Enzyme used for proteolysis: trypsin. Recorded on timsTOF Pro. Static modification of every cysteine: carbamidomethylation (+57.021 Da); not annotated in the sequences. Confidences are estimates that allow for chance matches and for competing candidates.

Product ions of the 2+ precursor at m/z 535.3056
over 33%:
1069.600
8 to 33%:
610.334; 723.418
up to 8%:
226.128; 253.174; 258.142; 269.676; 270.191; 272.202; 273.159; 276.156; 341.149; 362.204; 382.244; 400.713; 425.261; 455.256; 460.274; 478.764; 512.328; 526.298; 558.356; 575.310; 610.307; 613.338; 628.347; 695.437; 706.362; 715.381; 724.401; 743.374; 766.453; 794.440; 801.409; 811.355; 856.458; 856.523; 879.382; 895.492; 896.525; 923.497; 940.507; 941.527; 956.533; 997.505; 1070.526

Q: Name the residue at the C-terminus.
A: Lysine (K).

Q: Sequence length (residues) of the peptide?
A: Its length is 10 residues.

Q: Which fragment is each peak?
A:
mz,ion
276.156,y2
460.274,y4
575.310,y5
400.713,y8^2+
956.533,y9
478.764,y9^2+
270.191,b2
610.334,b6
723.418,b7
362.204,b7^2+
794.440,b8
923.497,b9
258.142,y2-H2O
526.298,precursor-H2O^2+
1069.600,precursor
341.149,PGAD internal

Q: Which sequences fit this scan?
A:
1. LRPGADLAEK (confidence 99%)

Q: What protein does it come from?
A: Bifunctional protein GlmU (glmU, Q577Y2), residues 318 to 327.

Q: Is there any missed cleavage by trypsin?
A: Zero.

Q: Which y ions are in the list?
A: y2, y4, y5, y8 and y9.

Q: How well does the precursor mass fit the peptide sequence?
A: The deviation from the calculated m/z of 535.3037 is +3.6 ppm.